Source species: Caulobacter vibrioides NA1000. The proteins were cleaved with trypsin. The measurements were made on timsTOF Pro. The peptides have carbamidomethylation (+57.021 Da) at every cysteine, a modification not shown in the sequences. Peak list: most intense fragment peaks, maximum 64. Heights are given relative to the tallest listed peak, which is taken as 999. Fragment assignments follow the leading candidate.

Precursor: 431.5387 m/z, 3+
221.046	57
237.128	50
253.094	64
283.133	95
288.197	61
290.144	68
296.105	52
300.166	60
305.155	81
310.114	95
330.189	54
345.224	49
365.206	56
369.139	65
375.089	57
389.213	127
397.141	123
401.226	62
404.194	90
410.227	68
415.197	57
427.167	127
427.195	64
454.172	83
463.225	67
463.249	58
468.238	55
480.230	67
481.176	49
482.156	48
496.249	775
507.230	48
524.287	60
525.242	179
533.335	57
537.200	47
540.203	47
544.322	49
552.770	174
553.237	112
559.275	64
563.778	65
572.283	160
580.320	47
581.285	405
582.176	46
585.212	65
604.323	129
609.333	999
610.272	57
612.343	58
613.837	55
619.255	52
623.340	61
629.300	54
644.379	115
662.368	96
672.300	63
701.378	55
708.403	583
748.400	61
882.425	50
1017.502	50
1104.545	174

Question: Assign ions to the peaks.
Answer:
496.249  y4
609.333  y5
708.403  y6
1017.502  y9
1104.545  y10
552.770  y10++
581.285  y11++
585.212  b6
572.283  y11-H2O++
507.230  b10-H2O++
253.094  int DH
310.114  int GDH

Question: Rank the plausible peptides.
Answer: MGSGDHVIFSSR (99%)

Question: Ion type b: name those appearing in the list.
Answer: b6.

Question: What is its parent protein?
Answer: Metal-dependent hydrolase (CCNA_02012, A0A0H3C8R5), residues 325 to 336.